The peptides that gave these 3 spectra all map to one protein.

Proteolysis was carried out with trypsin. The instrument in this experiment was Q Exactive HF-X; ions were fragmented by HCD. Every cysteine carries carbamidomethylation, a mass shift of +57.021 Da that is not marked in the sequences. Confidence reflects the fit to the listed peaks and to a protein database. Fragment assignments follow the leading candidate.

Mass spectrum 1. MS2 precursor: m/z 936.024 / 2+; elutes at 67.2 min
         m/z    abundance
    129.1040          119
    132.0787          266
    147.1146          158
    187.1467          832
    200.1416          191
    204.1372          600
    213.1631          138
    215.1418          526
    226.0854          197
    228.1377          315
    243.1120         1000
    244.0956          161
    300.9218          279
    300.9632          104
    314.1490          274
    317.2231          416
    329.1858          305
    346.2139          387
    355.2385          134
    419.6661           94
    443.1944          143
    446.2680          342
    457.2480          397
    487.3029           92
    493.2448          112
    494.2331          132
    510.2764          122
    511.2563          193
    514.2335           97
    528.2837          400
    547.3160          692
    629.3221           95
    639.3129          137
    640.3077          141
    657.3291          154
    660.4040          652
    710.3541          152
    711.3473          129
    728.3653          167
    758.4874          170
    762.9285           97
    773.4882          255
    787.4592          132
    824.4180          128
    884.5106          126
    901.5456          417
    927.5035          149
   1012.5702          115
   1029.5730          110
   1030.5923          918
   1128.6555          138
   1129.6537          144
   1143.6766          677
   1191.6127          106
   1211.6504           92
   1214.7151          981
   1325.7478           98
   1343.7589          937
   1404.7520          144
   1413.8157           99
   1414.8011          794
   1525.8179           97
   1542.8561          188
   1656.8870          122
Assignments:
mz,ion
147.1146,y1
204.1372,y2
317.2231,y3
446.2680,y4
547.3160,y5
660.4040,y6
773.4882,y7
901.5456,y8
1030.5923,y9
1143.6766,y10
1214.7151,y11
1343.7589,y12
1414.8011,y13
1542.8561,y14
1656.8870,y15
215.1418,b2
329.1858,b3
457.2480,b4
528.2837,b5
657.3291,b6
728.3653,b7
1211.6504,b11
129.1040,y1-H2O
1012.5702,y9-H2O
1325.7478,y12-H2O
1525.8179,y14-NH3
762.9285,y14-H2O^2
510.2764,b5-H2O
511.2563,b5-NH3
639.3129,b6-H2O
640.3077,b6-NH3
710.3541,b7-H2O
711.3473,b7-NH3
824.4180,b8-NH3
187.1467,a2
927.5035,precursor-NH3^2
200.1416,internal LN-CO
228.1377,internal LN
243.1120,internal NQ
314.1490,internal NQA
355.2385,internal QIL
443.1944,internal NQAE
Proposed peptide: TLNQAEALEQILTELGK
Assignment confidence: 99%

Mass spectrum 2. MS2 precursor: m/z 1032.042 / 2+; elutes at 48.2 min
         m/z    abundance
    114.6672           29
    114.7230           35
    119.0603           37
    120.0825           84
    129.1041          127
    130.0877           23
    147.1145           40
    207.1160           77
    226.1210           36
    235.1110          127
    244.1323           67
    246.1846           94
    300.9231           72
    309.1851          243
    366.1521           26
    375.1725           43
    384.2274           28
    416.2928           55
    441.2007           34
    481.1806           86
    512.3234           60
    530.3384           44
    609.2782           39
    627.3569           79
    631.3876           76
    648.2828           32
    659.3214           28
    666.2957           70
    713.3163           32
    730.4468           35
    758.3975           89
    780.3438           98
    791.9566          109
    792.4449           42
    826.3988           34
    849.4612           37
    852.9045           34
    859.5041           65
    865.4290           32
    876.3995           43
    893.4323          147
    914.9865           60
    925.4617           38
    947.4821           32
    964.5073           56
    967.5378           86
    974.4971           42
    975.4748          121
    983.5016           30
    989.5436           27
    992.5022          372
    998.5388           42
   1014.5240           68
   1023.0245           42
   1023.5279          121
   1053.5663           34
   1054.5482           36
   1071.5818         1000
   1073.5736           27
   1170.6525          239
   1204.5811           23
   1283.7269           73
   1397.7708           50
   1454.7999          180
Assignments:
mz,ion
147.1145,y1
246.1846,y2
416.2928,y4
530.3384,y5
631.3876,y6
730.4468,y7
859.5041,y8
1071.5818,y10
1170.6525,y11
1283.7269,y12
1397.7708,y13
1454.7999,y14
791.9566,y15^2
849.4612,y16^2
914.9865,y17^2
235.1110,b2
366.1521,b3
481.1806,b4
609.2782,b5
666.2957,b6
780.3438,b7
893.4323,b8
992.5022,b9
1204.5811,b11
852.9045,b16^2
129.1041,y1-H2O
130.0877,y1-NH3
1053.5663,y10-H2O
1054.5482,y10-NH3
648.2828,b6-H2O
876.3995,b8-NH3
974.4971,b9-H2O
975.4748,b9-NH3
207.1160,a2
865.4290,a8
964.5073,a9
1023.0245,precursor-H2O^2
1023.5279,precursor-NH3^2
244.1323,internal DK
375.1725,internal MDK
384.2274,internal GNLV
441.2007,internal VPDE
Proposed peptide: AYMDKGNLVPDEVTNGIVK
Assignment confidence: 99%

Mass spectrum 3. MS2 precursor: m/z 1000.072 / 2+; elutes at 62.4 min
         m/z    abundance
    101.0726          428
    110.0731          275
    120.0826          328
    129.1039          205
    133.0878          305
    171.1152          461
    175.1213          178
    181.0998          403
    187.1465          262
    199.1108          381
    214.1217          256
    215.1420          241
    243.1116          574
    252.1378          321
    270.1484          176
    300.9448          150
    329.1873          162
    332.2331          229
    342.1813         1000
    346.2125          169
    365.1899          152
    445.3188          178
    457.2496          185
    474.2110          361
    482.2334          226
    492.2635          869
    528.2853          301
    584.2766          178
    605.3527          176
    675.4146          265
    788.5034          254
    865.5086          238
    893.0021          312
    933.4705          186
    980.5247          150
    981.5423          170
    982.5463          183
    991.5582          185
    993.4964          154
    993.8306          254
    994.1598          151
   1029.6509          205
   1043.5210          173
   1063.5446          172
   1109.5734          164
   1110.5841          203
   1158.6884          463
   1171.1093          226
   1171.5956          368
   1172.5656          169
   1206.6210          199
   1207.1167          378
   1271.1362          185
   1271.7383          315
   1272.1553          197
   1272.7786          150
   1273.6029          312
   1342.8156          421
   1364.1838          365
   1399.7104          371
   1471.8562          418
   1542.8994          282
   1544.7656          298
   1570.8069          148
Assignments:
mz,ion
332.2331,y3
445.3188,y4
675.4146,y6
788.5034,y7
1029.6509,y9
1158.6884,y10
1342.8156,y12
1471.8562,y13
1542.8994,y14
893.0021,y16^2
215.1420,b2
329.1873,b3
457.2496,b4
528.2853,b5
129.1039,y1-H2O
187.1465,a2
991.5582,precursor-NH3^2
101.0726,immonium Q
Proposed peptide: TLNQAEALEQILTELGKK
Assignment confidence: 99%

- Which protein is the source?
  Adenylate kinase (adk, A0AAW9JXV1, Carnobacterium maltaromaticum).

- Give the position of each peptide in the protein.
  AYMDKGNLVPDEVTNGIVK (51-69), TLNQAEALEQILTELGK (89-105), TLNQAEALEQILTELGKK (89-106).

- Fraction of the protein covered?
  That is 37 of 215 residues, so 17%.